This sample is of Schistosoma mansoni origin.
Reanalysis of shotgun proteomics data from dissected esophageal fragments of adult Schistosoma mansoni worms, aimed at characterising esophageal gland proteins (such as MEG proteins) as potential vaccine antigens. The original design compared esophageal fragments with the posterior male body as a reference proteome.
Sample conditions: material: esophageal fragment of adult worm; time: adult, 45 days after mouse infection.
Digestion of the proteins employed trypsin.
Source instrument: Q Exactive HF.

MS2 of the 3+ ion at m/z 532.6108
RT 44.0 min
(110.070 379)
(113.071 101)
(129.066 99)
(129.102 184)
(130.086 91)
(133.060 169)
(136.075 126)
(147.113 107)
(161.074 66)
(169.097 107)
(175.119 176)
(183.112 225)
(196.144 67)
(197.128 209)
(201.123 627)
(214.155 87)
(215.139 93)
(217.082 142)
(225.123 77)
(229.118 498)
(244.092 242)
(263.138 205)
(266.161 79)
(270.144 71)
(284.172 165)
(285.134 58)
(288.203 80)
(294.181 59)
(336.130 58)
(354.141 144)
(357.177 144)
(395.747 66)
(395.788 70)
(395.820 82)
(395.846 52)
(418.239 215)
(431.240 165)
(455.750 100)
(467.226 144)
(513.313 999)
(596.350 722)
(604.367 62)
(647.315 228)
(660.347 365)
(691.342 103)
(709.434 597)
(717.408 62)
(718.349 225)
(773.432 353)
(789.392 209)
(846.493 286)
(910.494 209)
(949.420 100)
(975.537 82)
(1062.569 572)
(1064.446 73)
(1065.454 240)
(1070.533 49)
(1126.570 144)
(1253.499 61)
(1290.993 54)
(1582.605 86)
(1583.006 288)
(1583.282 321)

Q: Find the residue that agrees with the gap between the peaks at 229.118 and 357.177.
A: Gap 128.059: glutamine (Q), residue mass 128.059.

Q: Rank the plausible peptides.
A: LDQISEHLM[+15.9949]PQLR (99%)

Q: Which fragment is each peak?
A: {"H immonium": 110.070, "y1": 175.119, "a2": 201.123, "b2": 229.118, "y2": 288.203, "int. SEH-18": 336.130, "int. SEH": 354.141, "b3": 357.177, "y7(2+)": 455.750, "int. ISEH": 467.226, "y4": 513.313, "y5-64": 596.350, "y5": 660.347, "y6-64": 709.434, "y6": 773.432, "y7-64": 846.493, "y7": 910.494, "y8-64": 975.537, "y9-64": 1062.569, "y9": 1126.570}
Probably mixed in: VEIGMDC[+57.0215]AASEFHK/3 at m/z 531.91, with y1 147.113, y2 284.172, y3 431.240, y5 647.315, y6 718.349, y7 789.392, y8 949.420, y9 1064.446